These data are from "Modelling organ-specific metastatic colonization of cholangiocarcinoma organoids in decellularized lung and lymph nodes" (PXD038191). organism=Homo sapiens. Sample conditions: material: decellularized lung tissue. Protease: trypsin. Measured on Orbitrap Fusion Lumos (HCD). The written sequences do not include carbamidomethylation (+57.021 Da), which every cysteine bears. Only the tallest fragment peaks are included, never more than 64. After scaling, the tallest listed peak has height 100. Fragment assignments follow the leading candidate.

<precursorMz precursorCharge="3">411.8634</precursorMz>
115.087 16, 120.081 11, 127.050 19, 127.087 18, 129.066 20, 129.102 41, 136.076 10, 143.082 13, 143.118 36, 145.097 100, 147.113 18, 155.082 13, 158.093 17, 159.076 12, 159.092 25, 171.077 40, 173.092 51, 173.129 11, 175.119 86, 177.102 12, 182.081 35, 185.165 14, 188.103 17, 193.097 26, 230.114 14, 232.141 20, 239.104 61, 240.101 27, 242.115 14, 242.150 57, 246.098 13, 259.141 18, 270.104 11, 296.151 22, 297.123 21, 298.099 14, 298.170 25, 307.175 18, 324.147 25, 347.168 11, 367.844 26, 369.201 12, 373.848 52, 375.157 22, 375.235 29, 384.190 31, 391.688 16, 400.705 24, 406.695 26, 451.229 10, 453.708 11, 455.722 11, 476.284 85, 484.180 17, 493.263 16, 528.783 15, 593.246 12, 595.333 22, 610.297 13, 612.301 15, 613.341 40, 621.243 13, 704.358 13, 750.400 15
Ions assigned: {"y(1)-NH3": 158.093, "W immonium": 159.092, "y(1)": 175.119, "y(2)-NH3": 259.141, "a(2)": 296.151, "y(5)-H2O++": 298.170, "y(5)++": 307.175, "b(2)": 324.147, "y(3)": 375.235, "y(7)++": 455.722, "y(4)": 476.284, "b(3)": 484.180, "y(5)-H2O": 595.333, "y(5)": 613.341, "b(4)": 621.243, "y(6)": 750.400}
Proposed peptide: HWCHHTVTR (secure)
Precursor mass error: +5.0 ppm; Explained intensity: 30%; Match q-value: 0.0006; Source protein: Collagen alpha-1(XXVI) chain (COL26A1, Q96A83); Protein positions: 54-62; Organism: Homo sapiens; Observed mass: 1232.568 Da; Residues whose order the peaks leave open: H1-W2, V7-T8